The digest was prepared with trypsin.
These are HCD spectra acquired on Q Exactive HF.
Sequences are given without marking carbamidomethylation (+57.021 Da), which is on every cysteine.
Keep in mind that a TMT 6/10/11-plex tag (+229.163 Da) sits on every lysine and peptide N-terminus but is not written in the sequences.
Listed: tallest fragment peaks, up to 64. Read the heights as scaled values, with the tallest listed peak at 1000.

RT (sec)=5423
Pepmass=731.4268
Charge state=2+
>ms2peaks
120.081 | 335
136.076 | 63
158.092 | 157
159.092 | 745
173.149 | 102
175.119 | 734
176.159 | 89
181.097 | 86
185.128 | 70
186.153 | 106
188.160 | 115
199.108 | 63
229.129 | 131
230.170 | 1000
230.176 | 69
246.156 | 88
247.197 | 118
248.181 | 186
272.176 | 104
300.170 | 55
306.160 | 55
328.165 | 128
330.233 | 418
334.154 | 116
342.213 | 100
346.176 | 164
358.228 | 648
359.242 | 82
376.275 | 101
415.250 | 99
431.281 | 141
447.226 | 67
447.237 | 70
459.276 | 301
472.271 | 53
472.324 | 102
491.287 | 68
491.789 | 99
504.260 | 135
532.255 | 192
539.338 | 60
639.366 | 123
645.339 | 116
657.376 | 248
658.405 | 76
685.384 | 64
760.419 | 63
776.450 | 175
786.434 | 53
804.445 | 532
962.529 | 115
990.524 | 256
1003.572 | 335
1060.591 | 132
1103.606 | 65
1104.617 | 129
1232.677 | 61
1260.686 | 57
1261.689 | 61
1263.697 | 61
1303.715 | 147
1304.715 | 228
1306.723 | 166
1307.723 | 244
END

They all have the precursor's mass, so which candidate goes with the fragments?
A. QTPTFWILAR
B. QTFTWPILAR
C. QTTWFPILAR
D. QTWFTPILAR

Result: A, QTPTFWILAR.

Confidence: almost certain
Fragment matches: 120.08 = immonium F, 158.09 = y1-NH3, 159.09 = immonium W, 175.12 = y1, 181.10 = internal TP-H2O, 185.13 = internal LA, 199.11 = internal TP, 229.13 = y2-NH3, 230.17 = intact tag, 246.16 = y2, 272.18 = internal WI-CO, 300.17 = internal WI, 306.16 = internal FW-CO, 328.17 = internal PTF-H2O, 330.23 = a1, 334.15 = internal FW, 342.21 = y3-NH3, 346.18 = internal PTF, 358.23 = b1, 359.24 = y3, 431.28 = a2, 447.23 = internal TPTF, 447.24 = internal FWI, 459.28 = b2, 472.32 = y4, 532.26 = internal PTFW, 639.37 = b4-H2O, 645.34 = internal PTFWI, 657.38 = b4, 658.41 = y5, 776.45 = a5, 786.43 = b5-H2O, 804.45 = b5, 962.53 = a6, 990.52 = b6, 1003.57 = y8, 1103.61 = b7, 1104.62 = y9